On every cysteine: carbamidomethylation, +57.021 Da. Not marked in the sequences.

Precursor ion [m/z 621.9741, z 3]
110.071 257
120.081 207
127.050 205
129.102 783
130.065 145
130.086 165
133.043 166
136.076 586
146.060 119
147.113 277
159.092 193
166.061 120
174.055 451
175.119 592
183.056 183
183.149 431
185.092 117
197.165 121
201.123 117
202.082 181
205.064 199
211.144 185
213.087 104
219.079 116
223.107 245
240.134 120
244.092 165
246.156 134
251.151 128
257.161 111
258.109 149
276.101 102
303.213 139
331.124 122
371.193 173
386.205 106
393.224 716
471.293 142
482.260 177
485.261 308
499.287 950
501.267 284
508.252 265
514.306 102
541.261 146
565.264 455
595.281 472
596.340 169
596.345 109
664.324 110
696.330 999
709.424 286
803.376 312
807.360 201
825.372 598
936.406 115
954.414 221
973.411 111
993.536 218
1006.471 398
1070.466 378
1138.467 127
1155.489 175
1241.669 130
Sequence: KQEIPISNEETSDFAR - 0.99
Modifications: none | Elemental formula: C79H126N22O30 | Theoretical neutral mass: 1862.9010 Da | Error: -0.3 ppm | Explained intensity: 53% | Cleavages seen: 13 of 15 | From protein: Docking protein 1 (LOC118276052, A0A2H1VWL7) | Protein positions: 325-340 | Measured neutral mass: 1862.900 Da
What each peak is: 696.330 y6 | 499.287 b4 | 393.224 y3 | 825.372 y7 | 175.119 y1 | 595.281 y5 | 183.149 int IP-CO | 709.424 b6 | 508.252 y4 | 954.414 y8 | 120.081 b2-H2O++ | 807.360 y7-H2O | 211.144 int IP | 202.082 int SN | 482.260 b4-NH3 | 1155.489 y10 | 371.193 int QEI | 596.340 b5 | 244.092 int NE | 258.109 int QE | 541.261 int PISNE | 471.293 a4 | 246.156 y2 | 1138.467 y10-NH3 | 331.124 int SNE | 240.134 b2-NH3 | 185.092 b3-NH3++ | 201.123 int IS | 936.406 y8-H2O | 257.161 b2 | 386.205 b3

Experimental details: Species listed for the study: Spodoptera frugiperda and Trichoplusia ni. The sample: strain: Sf21; material: cells; extract: tryptic peptides, high pH reversed-phase prefractionated; method: MaxQuant Andromeda peak list, HCD FTMS. Protease used: trypsin. Multiply charged fragments may be listed at their singly charged m/z, since the data were charge-deconvoluted.